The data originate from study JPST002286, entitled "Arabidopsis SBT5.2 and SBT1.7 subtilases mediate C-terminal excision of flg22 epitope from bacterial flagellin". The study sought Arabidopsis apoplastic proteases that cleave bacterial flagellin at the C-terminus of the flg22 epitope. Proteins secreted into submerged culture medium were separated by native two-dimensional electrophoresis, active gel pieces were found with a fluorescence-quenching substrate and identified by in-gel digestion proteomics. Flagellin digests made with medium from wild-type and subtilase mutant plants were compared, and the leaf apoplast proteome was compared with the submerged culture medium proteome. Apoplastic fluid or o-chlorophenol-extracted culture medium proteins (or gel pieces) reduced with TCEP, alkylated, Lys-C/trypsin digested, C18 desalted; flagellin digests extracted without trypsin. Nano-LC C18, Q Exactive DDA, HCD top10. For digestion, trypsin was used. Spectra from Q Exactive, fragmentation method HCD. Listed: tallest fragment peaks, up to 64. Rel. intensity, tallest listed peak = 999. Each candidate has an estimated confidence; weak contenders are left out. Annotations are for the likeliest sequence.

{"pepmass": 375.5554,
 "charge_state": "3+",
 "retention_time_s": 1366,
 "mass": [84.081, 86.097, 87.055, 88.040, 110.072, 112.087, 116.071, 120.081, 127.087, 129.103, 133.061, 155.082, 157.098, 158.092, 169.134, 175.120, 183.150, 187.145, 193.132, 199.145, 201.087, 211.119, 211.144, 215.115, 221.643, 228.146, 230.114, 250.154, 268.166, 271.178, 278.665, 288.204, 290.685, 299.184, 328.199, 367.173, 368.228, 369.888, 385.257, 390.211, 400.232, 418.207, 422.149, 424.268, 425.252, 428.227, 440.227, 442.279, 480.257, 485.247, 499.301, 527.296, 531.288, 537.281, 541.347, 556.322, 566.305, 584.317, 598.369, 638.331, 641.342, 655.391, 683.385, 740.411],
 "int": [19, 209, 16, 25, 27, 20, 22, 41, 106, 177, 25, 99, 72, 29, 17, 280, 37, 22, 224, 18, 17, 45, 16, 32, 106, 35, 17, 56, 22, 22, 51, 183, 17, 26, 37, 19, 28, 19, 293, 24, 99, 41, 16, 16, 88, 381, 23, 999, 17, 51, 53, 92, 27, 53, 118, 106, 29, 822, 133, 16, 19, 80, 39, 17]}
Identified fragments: 175.120 = y(1), 288.204 = y(2), 385.257 = y(3), 193.132 = y(3)(2+), 442.279 = y(4), 221.643 = y(4)(2+), 541.347 = y(5), 271.178 = y(5)(2+), 598.369 = y(6), 228.146 = b(2), 299.184 = b(3), 428.227 = b(4), 527.296 = b(5), 584.317 = b(6), 683.385 = b(7), 740.411 = b(8), 158.092 = y(1)-NH3, 368.228 = y(3)-NH3, 424.268 = y(4)-H2O, 425.252 = y(4)-NH3, 211.119 = b(2)-NH3, 566.305 = b(6)-H2O, 400.232 = a(4), 499.301 = a(5), 556.322 = a(6), 655.391 = a(7), 127.087 = internal GP-CO, 129.103 = internal VG-CO, 155.082 = internal GP, 157.098 = internal VG, 183.150 = internal PL-CO, 201.087 = internal AE, 211.144 = internal PL, 268.166 = internal GPL, 86.097 = immonium L/I, 112.087 = immonium R-NH3
Likeliest peptide: ARAEVGVGPLR
Conf.: 0.99
Next best: none in contention
Chemical formula: C48H85N17O14
Calculated monoisotopic mass: 1123.6462 Da
Mass error: -1.6 ppm
Intensity explained: 87%
Neutral mass: 1123.644 Da
Residues whose order the peaks leave open: A1-R2